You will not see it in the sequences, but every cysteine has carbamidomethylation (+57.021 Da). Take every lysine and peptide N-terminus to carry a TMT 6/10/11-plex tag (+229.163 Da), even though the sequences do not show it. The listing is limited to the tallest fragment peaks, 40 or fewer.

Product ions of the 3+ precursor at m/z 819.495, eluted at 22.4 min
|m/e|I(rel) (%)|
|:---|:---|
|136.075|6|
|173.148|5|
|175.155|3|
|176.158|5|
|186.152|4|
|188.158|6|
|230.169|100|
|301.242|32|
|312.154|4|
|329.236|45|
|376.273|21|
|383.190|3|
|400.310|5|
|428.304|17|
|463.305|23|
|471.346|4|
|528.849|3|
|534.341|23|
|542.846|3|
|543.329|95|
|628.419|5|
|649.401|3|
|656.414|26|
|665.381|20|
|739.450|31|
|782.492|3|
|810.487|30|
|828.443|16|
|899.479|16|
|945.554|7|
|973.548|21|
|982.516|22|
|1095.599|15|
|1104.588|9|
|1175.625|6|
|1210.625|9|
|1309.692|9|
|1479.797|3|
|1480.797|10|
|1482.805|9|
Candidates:
#1 KFPGPVVNLSEIQNVK 60%
#2 LSSTVKDTNFKATK 15%
#3 another sequence or form 25%
Observed mass: 2455.463 Da
Fragment matches, assuming the first: 230.169 (tag ion); 534.341 (b6-NH3^2); 376.273 (y1); 649.401 (b8^2); 542.846 (b6^2)

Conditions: The protein sample was treated with trypsin for digestion. Fragment ions were generated by HCD.